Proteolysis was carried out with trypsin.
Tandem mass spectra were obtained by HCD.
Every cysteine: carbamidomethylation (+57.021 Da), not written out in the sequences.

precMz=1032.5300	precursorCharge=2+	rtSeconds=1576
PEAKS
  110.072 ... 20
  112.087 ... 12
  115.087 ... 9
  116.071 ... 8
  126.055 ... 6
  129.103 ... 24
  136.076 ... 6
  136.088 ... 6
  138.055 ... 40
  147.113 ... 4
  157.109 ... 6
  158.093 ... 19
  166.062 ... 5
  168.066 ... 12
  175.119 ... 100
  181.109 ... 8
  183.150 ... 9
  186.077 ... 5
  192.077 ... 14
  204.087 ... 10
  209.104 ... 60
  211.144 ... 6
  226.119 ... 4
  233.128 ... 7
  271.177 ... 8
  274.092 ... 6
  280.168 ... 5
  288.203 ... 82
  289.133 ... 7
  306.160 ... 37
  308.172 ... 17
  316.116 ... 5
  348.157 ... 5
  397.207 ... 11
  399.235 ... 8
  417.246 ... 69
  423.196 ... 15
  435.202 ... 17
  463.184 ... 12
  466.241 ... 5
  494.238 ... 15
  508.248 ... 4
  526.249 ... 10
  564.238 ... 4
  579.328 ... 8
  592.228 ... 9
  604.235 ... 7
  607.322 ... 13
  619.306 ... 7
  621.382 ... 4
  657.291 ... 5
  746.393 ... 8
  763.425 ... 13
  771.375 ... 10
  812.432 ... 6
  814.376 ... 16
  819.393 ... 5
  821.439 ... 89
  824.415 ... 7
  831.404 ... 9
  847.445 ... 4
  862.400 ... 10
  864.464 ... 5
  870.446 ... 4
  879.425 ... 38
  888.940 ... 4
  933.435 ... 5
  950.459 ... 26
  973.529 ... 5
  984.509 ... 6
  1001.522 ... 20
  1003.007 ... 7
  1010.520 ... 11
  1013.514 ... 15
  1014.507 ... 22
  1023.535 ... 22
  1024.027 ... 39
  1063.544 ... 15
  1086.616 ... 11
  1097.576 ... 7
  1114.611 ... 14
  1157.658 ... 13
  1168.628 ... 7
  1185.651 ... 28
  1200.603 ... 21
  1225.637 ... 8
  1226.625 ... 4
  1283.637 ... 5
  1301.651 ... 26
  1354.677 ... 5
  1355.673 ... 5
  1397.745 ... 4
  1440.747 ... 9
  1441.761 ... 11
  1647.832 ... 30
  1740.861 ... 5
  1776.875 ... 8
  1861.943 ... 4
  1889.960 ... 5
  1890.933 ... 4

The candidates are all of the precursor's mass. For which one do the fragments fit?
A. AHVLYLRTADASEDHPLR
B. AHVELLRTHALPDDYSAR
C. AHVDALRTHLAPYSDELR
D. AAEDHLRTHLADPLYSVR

C, sequence AHVDALRTHLAPYSDELR. Matched b and y ions stand at 7 for A, 4 for B, 25 for C and 2 for D.

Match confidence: 99%
Interpreted peaks: 110.07 = imm. H, 112.09 = imm. R-NH3, 136.08 = imm. Y, 157.11 = y1-H2O, 158.09 = y1-NH3, 175.12 = y1, 181.11 = a2, 209.10 = b2, 271.18 = y2-NH3, 288.20 = y2, 308.17 = b3, 348.16 = int PYS, 399.24 = y3-H2O, 417.25 = y3, 423.20 = b4, 463.18 = int PYSD, 466.24 = a5, 494.24 = b5, 579.33 = a6, 592.23 = int PYSDE, 607.32 = b6, 619.31 = y5, 746.39 = b7-NH3, 763.43 = b7, 812.43 = y14-H2O++, 821.44 = y14++, 824.42 = b15++, 847.45 = b8-NH3, 862.40 = y7-NH3, 864.46 = b8, 870.45 = y15-NH3++, 879.43 = y7, 888.94 = b16++, 933.44 = y8-NH3, 950.46 = y8, 973.53 = a9, 984.51 = b9-NH3, 1001.52 = b9, 1023.54 = prec-H2O++, 1024.03 = prec-NH3++, 1063.54 = y9, 1086.62 = a10, 1114.61 = b10, 1157.66 = a11, 1168.63 = b11-NH3, 1185.65 = b11, 1200.60 = y10, 1283.64 = y11-H2O, 1301.65 = y11, 1647.83 = b15, 1776.88 = b16, 1889.96 = b17